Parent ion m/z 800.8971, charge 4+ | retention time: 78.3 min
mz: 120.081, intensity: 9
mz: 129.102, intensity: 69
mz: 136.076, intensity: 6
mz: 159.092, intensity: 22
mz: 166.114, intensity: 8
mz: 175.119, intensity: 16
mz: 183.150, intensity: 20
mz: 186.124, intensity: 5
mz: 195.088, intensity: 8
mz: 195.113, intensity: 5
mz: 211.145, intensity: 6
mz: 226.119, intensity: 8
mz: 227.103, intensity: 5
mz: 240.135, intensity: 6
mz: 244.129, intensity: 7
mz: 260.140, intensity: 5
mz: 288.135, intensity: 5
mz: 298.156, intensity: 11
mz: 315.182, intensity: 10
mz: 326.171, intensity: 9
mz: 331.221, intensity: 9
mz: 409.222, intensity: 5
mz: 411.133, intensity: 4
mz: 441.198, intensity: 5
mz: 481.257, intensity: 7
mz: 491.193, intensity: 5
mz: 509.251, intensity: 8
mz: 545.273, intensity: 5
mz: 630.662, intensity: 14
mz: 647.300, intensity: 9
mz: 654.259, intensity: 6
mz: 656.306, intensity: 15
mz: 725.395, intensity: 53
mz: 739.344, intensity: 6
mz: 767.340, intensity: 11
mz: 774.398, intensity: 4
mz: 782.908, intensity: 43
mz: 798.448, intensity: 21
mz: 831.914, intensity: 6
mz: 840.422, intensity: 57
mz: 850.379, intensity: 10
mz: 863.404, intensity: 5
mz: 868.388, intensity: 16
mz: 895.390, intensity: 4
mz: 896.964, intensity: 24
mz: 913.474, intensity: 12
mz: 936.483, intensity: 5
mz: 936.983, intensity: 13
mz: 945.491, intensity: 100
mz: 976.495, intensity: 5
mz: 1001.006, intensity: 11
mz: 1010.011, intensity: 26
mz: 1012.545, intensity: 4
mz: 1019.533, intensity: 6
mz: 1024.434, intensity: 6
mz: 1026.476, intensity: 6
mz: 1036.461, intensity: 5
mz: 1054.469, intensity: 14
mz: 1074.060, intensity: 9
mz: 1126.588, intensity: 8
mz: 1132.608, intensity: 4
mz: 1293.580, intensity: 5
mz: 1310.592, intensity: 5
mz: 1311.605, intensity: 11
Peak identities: 136.076 [imm Y]; 159.092 [imm W]; 166.114 [y2²⁺]; 175.119 [y1]; 183.150 [int(PL-CO)]; 211.145 [int(PL)]; 226.119 [b2-H2O]; 227.103 [b2-NH3]; 244.129 [b2]; 260.140 [int(TW-CO)]; 288.135 [int(TW)]; 315.182 [int(WK)]; 326.171 [int(PLD)]; 331.221 [y2]; 411.133 [int(SC[+57.0215]Y)]; 441.198 [int(PLDD)]; 491.193 [b4]; 545.273 [int(TWKE)]; 630.662 [y17³⁺]; 647.300 [b10-H2O²⁺]; 654.259 [b5]; 656.306 [b10²⁺]; 725.395 [y13²⁺]; 739.344 [a6]; 767.340 [b6]; 774.398 [y14-NH3²⁺]; 782.908 [y14²⁺]; 831.914 [y15-NH3²⁺]; 840.422 [y15²⁺]; 850.379 [b7-H2O]; 868.388 [b7]; 896.964 [y16²⁺]; 936.483 [y17-H2O²⁺]; 936.983 [y17-NH3²⁺]; 945.491 [y17²⁺]; 1001.006 [y18-H2O²⁺]; 1010.011 [y18²⁺]; 1019.533 [y8-NH3]; 1026.476 [b18²⁺]; 1036.461 [b8-H2O]; 1054.469 [b8]; 1074.060 [y19²⁺]; 1132.608 [y9-NH3]; 1311.605 [b10]
Possible peptides:
1) KDSC[+57.0215]YLTWKEPLDDGGSVITNYVVERR (prob. 99%)
Modifications: carbamidomethylation on C4; Monoisotopic mass: 3199.5608 Da; Protein: Titin (TTN, Q8WZ42); Species: Homo sapiens; Stretches of unproven order: K1-D2, S3-C4, G15-V18, I19-E25

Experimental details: Species sampled: Homo sapiens. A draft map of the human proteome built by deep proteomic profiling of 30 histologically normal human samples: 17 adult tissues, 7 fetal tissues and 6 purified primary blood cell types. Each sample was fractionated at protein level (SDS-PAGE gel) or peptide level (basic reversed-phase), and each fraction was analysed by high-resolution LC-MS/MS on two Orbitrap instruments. Sample conditions: clinical group: histologically normal; time: fetal; material: heart; extract: basic reversed-phase peptide fractionation; method: basic reversed-phase fractionation, LTQ Orbitrap Elite; fraction: 07. Digest: trypsin. Fragmentation | HCD.